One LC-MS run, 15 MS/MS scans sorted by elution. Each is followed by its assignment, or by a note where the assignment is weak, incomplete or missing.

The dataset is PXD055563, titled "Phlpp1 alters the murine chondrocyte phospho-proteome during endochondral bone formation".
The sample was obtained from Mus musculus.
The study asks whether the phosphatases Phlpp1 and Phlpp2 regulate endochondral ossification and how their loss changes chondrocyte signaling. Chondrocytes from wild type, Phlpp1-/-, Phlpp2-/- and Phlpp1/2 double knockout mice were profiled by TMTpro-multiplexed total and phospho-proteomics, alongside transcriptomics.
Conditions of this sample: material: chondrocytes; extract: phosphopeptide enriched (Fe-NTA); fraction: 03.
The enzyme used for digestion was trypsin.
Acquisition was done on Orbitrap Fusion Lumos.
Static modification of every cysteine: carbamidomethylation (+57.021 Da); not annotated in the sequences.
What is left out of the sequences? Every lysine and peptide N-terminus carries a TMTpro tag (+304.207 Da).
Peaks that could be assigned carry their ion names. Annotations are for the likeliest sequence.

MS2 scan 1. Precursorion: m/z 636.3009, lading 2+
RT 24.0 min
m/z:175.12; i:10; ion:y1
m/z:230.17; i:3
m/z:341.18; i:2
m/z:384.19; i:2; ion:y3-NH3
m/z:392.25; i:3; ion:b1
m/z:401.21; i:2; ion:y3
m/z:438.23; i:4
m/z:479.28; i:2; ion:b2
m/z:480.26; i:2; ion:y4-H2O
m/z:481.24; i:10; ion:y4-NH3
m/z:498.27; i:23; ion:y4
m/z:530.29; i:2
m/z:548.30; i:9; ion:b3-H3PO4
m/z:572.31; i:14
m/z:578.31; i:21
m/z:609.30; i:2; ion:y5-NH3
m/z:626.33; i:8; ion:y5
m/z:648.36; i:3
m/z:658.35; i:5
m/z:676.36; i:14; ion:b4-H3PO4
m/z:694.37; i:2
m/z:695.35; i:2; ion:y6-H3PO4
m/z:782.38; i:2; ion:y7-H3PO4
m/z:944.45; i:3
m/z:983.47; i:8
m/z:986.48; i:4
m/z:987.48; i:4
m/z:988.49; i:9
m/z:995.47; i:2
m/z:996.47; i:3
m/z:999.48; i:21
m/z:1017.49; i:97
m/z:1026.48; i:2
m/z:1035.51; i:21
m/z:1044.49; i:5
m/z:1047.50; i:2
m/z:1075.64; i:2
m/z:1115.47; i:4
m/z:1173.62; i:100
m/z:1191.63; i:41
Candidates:
1. SSS(ph)QPPER, probability 99%
Modifications: phosphorylation on S3
Theoretical neutral mass: 1270.5879 Da
Bond coverage: 6 of 7
Order taken from the database: P6-E7

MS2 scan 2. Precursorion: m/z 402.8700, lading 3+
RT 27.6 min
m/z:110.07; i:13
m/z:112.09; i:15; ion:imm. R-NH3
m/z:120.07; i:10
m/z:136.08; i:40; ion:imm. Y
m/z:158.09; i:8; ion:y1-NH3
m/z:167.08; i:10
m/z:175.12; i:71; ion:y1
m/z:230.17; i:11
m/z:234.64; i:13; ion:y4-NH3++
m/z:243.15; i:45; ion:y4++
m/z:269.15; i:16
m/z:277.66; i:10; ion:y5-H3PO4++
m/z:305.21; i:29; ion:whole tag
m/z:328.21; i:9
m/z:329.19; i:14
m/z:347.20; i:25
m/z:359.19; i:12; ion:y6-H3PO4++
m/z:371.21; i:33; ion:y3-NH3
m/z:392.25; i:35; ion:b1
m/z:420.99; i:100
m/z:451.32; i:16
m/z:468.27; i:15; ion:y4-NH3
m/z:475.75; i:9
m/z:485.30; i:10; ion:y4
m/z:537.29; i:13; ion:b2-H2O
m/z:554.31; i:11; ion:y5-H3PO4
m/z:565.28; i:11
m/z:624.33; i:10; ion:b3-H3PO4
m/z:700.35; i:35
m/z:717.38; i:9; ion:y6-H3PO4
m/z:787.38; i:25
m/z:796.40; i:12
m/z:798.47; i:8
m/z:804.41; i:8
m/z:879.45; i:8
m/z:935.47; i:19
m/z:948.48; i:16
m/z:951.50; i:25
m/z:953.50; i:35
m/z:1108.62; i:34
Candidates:
1. SYS(ph)PGRR, probability 95%
Modifications: phosphorylation on S3
Theoretical neutral mass: 1205.5879 Da
Bond coverage: 3 of 6
Order taken from the database: Y2-S3, P4-R6

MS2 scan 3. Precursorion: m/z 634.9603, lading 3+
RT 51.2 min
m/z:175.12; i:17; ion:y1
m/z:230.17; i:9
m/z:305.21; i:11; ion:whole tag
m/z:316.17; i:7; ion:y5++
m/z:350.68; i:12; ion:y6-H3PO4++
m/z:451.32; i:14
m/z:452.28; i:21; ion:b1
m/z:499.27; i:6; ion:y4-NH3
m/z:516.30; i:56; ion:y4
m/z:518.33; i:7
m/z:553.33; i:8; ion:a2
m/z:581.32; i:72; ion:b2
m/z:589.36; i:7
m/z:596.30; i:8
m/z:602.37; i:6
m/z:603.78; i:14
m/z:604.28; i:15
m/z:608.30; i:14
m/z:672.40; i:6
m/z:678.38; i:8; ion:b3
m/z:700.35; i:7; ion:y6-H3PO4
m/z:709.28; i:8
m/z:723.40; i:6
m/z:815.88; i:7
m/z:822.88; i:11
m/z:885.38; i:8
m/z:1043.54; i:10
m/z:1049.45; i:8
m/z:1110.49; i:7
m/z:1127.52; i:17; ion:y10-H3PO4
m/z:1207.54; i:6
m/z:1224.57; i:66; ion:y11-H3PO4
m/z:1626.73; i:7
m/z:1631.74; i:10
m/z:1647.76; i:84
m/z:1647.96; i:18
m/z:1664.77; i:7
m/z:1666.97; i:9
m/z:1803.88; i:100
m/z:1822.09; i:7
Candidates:
1. FEPPQSDS(ph)DGQRR, probability 98%
Modifications: phosphorylation on S8
Theoretical neutral mass: 1901.8594 Da
Bond coverage: 6 of 12
Order taken from the database: P4-S8, G10-R12

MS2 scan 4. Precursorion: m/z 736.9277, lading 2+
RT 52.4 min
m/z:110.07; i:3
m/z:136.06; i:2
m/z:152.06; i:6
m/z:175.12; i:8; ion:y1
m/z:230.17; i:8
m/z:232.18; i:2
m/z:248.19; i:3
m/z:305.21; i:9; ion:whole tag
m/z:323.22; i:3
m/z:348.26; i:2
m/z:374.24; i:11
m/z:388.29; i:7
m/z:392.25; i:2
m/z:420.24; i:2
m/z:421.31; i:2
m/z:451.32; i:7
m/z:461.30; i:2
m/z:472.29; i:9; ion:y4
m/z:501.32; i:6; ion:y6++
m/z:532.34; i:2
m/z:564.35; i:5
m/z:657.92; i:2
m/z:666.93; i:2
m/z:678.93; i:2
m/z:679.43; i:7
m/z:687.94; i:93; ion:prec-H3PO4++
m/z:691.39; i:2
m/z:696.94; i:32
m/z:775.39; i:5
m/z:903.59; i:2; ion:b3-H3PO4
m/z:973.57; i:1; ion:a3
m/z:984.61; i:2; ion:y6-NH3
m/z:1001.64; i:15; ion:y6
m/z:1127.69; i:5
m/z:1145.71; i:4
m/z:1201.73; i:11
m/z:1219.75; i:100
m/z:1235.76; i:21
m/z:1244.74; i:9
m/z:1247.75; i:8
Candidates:
1. S(ph)PKPSLR, probability 95%
Modifications: phosphorylation on S1
Theoretical neutral mass: 1471.8409 Da
Bond coverage: 3 of 6
Order taken from the database: P2-K3, P4-L6

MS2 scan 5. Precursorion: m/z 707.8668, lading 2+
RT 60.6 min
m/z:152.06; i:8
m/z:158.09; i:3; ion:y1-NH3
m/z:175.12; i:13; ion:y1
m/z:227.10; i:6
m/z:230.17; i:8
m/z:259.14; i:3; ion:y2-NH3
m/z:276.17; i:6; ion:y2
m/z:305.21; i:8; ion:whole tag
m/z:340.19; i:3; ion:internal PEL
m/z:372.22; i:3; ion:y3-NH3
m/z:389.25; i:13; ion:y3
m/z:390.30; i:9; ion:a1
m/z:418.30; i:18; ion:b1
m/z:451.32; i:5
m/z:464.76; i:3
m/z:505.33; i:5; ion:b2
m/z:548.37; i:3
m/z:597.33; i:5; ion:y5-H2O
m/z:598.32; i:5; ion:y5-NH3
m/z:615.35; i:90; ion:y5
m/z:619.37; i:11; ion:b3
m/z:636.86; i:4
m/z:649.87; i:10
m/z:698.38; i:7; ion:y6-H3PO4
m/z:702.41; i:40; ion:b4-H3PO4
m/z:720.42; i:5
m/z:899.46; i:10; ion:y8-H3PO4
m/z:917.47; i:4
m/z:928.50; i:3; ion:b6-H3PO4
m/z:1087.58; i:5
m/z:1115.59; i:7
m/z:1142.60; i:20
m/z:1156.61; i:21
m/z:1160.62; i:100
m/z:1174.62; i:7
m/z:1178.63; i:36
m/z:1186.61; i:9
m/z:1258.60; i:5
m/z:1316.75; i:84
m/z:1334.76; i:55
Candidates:
1. ISNT(ph)PELTR, probability 99%
Modifications: phosphorylation on T4
Theoretical neutral mass: 1413.7190 Da
Bond coverage: 7 of 8
Order taken from the database: P5-E6

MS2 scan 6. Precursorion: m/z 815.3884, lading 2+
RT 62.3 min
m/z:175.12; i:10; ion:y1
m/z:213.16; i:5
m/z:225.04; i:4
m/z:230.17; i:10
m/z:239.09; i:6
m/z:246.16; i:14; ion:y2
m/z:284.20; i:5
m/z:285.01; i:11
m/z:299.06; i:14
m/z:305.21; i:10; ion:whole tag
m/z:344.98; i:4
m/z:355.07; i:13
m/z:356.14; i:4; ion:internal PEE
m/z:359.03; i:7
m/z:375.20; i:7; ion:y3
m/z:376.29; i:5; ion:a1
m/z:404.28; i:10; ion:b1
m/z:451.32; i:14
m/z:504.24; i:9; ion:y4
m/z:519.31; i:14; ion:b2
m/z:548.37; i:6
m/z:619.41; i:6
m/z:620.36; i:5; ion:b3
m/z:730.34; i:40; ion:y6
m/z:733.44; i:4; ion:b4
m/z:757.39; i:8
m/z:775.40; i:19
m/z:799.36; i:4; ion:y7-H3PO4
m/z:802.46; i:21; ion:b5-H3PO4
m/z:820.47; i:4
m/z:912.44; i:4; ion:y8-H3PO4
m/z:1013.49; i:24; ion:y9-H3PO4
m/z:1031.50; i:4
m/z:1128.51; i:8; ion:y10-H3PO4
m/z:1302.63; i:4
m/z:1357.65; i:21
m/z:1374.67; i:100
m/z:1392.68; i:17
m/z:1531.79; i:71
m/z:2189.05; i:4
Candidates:
1. VDTLS(ph)PEEEAR, probability 99%
Modifications: phosphorylation on S5
Theoretical neutral mass: 1628.7619 Da
Bond coverage: 9 of 10
Order taken from the database: P6-E7

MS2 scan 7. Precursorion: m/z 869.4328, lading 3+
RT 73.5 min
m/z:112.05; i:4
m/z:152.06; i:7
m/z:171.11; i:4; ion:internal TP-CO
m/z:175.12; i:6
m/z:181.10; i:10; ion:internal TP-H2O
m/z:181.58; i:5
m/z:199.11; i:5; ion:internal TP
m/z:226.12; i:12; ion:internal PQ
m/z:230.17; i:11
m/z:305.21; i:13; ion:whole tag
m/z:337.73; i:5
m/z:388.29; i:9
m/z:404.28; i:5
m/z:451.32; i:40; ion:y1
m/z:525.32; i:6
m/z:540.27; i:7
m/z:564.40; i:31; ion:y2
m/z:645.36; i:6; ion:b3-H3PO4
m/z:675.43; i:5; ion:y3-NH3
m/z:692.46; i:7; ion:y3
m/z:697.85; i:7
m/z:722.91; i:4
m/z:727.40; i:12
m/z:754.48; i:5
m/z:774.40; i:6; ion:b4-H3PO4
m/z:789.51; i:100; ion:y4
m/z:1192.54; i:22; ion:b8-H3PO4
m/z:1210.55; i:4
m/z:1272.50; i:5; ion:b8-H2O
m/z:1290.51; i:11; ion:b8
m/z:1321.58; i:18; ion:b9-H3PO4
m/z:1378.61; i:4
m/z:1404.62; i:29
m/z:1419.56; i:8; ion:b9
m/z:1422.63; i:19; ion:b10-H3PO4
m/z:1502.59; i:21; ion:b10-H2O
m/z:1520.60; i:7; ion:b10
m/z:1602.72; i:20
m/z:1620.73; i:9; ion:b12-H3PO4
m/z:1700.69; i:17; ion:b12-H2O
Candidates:
1. RDS(ph)ESESDETPTVPQLK, probability 60%
2. RDSES(ph)ESDETPTVPQLK, probability 30%
3. RDSESES(ph)DETPTVPQLK, probability 10%

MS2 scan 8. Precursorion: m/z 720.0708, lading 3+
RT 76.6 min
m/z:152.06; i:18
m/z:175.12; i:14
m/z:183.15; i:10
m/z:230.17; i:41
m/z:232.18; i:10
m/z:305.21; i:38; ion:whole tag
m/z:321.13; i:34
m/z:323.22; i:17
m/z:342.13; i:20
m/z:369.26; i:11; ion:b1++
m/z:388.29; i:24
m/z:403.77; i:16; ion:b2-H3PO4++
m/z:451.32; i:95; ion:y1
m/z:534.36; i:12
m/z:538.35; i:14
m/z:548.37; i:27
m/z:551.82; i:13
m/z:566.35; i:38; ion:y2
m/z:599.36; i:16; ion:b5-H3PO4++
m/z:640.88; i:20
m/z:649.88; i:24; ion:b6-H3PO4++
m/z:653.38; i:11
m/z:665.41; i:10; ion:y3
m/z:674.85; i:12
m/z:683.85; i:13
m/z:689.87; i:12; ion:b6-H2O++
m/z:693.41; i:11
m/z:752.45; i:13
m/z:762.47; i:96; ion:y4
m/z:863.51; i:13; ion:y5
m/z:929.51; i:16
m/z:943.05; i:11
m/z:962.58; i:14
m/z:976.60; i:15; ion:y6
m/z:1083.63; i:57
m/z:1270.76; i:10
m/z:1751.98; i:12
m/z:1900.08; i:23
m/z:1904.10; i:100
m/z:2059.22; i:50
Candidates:
1. KS(ph)YDLTPVDK, probability 99%
Modifications: phosphorylation on S2
Theoretical neutral mass: 2157.1904 Da
Bond coverage: 7 of 9
Order taken from the database: S2-D4

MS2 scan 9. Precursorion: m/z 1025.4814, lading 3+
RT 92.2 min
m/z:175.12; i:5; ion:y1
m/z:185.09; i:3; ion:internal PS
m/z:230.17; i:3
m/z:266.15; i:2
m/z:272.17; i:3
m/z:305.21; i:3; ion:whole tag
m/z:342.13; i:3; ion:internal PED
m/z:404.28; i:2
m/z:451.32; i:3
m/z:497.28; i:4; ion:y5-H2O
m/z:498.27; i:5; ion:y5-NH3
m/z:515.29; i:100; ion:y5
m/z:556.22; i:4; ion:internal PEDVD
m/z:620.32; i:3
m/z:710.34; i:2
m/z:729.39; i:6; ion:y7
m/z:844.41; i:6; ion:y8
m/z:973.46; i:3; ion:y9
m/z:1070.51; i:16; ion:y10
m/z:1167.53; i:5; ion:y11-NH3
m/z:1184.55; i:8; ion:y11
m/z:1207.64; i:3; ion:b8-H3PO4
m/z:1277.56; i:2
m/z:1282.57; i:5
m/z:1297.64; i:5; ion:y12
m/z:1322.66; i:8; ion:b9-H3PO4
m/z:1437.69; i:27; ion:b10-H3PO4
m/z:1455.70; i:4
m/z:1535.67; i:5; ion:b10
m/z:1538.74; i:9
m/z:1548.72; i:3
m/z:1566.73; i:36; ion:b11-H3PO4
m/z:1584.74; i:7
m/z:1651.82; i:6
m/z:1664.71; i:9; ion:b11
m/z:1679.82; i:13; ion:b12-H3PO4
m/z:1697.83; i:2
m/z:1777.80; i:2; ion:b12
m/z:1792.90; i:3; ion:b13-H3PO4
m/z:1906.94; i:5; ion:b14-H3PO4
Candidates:
1. NSRVTFS(ph)EDDEIINPEDVDPSVGR, probability 45%
2. NSRVT(ph)FSEDDEIINPEDVDPSVGR, probability 25%
3. NS(ph)RVTFSEDDEIINPEDVDPSVGR, probability 25%

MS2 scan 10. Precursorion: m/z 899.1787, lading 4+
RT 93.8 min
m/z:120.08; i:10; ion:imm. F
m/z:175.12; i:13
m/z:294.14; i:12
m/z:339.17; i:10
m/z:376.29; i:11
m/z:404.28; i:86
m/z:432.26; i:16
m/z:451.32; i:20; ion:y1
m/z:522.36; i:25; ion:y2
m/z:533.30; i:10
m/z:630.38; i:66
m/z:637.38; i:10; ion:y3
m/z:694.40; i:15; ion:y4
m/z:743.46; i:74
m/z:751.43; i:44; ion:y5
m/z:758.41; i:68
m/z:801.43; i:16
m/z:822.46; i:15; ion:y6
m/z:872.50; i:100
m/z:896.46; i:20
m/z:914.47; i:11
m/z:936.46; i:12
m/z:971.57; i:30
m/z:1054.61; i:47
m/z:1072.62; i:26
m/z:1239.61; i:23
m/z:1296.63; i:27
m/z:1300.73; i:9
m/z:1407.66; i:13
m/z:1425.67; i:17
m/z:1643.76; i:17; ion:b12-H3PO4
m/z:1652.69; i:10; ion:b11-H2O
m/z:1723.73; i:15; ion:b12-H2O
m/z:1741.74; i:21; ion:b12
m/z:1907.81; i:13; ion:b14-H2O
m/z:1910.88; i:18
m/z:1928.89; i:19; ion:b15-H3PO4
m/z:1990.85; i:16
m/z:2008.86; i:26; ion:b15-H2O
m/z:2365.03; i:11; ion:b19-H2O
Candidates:
1. SNS(ph)FSDEREFSAPSTPTGTLEFAGGDAK, probability 40%
2. SNSFS(ph)DEREFSAPSTPTGTLEFAGGDAK, probability 25%
3. S(ph)NSFSDEREFSAPSTPTGTLEFAGGDAK, probability 20%

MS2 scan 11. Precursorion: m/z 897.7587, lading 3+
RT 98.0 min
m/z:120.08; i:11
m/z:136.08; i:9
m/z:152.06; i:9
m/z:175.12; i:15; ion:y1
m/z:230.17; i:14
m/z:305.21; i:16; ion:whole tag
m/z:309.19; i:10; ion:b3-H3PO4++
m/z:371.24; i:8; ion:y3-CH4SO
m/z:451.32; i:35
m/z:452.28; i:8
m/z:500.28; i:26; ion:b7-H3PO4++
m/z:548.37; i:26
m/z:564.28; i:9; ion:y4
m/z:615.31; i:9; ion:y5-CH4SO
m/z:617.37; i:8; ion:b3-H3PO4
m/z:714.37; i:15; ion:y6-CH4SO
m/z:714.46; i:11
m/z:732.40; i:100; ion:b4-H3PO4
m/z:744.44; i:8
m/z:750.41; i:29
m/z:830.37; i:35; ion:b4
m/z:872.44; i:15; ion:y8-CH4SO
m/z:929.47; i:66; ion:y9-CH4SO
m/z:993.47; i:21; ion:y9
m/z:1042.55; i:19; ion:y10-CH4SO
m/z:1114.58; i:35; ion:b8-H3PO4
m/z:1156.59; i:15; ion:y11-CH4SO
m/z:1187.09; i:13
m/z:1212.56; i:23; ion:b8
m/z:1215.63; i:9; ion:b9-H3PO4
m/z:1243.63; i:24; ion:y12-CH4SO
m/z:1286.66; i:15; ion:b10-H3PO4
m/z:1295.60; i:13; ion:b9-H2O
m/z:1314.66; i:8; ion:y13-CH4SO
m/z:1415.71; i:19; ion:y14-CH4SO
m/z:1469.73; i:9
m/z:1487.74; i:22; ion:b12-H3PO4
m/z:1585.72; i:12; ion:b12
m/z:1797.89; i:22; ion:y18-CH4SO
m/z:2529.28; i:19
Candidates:
1. RSS(ph)DPLGDTASNLGSAVDELM(ox)R, probability 45%
2. RS(ph)SDPLGDTASNLGSAVDELM(ox)R, probability 45%

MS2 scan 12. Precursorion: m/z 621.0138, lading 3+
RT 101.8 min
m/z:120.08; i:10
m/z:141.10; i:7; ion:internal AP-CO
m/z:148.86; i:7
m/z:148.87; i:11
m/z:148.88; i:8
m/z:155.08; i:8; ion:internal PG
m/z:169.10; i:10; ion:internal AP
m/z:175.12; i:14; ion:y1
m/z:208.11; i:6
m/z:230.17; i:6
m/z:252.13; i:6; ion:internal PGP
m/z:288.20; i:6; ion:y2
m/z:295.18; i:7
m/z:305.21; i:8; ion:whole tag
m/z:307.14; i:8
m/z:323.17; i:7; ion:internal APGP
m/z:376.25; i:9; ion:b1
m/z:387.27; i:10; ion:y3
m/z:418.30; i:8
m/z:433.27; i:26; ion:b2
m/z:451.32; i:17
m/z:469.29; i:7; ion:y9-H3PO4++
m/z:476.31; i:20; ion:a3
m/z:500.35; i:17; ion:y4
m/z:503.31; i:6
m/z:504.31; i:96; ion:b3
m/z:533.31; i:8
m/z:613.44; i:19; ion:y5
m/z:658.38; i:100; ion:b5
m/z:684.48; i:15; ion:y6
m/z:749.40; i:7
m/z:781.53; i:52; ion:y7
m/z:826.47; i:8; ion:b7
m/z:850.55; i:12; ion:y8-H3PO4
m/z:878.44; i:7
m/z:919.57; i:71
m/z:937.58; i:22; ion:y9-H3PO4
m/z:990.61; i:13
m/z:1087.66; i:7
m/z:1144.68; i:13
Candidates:
1. AGAPGPASS(ph)PALLVLR, probability 95%
Modifications: phosphorylation on S9
Theoretical neutral mass: 1860.0195 Da
Bond coverage: 12 of 15
Order taken from the database: P4-G5, P6-A7, S8-S9

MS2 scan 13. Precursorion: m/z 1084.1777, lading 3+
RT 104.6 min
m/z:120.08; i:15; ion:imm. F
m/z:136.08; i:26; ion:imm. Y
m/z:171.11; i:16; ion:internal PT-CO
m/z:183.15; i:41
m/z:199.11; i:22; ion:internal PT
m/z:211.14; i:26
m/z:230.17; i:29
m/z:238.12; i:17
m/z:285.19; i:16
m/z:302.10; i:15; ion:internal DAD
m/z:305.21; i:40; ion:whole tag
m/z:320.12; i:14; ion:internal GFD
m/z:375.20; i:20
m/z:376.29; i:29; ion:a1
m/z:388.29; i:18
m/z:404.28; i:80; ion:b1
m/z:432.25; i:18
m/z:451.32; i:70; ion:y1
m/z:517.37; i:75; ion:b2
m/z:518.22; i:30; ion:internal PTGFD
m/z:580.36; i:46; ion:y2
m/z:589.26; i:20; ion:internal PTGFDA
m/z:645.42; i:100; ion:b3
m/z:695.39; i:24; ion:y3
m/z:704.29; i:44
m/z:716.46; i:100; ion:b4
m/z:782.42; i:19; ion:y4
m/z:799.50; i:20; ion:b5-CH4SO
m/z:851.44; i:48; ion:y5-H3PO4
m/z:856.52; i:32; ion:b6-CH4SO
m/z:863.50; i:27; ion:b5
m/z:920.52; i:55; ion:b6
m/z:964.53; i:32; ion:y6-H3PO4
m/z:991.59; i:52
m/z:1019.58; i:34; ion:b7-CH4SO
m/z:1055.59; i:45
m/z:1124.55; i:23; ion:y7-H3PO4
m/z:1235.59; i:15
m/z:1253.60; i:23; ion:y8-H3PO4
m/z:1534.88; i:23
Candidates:
1. VLQAM(ox)GYPTGFDADIECIS(ph)SDEK, probability 95%
Modifications: oxidation on M5 and phosphorylation on S19
Theoretical neutral mass: 3249.5108 Da
Bond coverage: 10 of 22
Order taken from the database: Y7-S19

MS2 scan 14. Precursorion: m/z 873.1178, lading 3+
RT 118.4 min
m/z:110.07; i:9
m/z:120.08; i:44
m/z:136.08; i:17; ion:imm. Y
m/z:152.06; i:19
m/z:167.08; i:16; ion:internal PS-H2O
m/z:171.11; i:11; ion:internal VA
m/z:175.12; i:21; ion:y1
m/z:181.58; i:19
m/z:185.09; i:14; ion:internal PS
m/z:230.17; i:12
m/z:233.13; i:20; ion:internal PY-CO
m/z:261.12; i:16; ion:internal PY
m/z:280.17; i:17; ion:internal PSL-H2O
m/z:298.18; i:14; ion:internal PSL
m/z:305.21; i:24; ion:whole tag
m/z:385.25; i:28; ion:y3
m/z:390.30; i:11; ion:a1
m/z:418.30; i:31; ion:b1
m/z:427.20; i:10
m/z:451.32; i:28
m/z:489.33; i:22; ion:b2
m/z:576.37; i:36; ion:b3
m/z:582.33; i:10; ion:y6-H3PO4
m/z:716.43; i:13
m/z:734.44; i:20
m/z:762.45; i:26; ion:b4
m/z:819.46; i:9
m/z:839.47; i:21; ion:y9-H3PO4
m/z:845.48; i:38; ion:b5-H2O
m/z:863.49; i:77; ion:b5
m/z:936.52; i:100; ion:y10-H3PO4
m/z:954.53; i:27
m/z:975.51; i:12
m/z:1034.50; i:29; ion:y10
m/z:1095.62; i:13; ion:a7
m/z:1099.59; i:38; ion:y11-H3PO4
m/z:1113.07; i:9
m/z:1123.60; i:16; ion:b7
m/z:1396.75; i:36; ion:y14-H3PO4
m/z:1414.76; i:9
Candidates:
1. LASWTPYPSLYPTGVAGS(ph)PLR, probability 98%
Modifications: phosphorylation on S18
Theoretical neutral mass: 2616.3314 Da
Bond coverage: 9 of 20
Order taken from the database: P6-Y7, P8-Y11, P12-S18, P19-L20

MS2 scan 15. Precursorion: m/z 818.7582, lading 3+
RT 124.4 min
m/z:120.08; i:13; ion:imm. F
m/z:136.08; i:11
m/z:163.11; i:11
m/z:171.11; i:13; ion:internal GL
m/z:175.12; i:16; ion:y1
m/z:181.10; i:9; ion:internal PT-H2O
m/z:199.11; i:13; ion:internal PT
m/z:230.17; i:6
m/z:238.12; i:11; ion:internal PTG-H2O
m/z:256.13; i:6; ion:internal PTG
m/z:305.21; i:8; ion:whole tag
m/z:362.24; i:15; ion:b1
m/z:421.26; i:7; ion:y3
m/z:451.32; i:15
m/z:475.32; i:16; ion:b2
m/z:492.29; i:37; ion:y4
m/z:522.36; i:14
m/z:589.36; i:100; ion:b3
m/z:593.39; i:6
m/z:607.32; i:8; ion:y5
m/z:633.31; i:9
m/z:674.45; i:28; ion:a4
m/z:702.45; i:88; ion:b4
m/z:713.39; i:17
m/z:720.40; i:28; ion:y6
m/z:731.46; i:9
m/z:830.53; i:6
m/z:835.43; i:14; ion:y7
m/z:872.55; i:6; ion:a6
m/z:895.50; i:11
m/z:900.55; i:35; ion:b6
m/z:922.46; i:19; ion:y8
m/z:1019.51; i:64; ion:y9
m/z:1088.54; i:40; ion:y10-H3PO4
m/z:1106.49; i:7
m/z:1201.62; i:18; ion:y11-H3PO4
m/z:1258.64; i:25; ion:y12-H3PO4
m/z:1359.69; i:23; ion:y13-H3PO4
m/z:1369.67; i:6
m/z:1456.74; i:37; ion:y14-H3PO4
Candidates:
1. GINLPTPTGLS(ph)PSDLDAFVR, probability 99%
Modifications: phosphorylation on S11
Theoretical neutral mass: 2453.2528 Da
Bond coverage: 13 of 19
Order taken from the database: P5-T6, P7-S11, F18-V19